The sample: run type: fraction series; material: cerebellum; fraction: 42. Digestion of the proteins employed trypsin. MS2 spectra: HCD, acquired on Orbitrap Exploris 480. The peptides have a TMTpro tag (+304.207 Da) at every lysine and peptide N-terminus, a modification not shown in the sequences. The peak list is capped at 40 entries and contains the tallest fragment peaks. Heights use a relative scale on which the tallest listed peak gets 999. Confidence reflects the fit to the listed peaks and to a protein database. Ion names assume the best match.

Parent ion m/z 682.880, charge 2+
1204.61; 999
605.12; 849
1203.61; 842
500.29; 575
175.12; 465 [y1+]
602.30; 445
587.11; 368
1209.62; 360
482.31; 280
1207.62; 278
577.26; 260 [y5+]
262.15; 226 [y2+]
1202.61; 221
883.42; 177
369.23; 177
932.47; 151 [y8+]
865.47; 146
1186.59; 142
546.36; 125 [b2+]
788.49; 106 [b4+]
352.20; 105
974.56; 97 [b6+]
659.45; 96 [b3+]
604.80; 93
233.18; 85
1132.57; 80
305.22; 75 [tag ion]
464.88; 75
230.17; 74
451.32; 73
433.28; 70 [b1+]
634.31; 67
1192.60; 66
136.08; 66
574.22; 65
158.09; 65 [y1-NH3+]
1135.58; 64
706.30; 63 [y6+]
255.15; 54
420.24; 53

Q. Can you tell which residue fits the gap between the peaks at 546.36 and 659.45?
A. Difference 113.09, in line with leucine or isoleucine (L/I) (residue mass 113.08).

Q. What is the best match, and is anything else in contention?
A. QLLEGEESR
Estimated confidence: 99%

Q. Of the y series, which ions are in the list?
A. y1, y2, y5, y6 and y8.

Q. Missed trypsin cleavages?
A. None were missed.

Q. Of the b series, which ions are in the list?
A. b1, b2, b3, b4 and b6.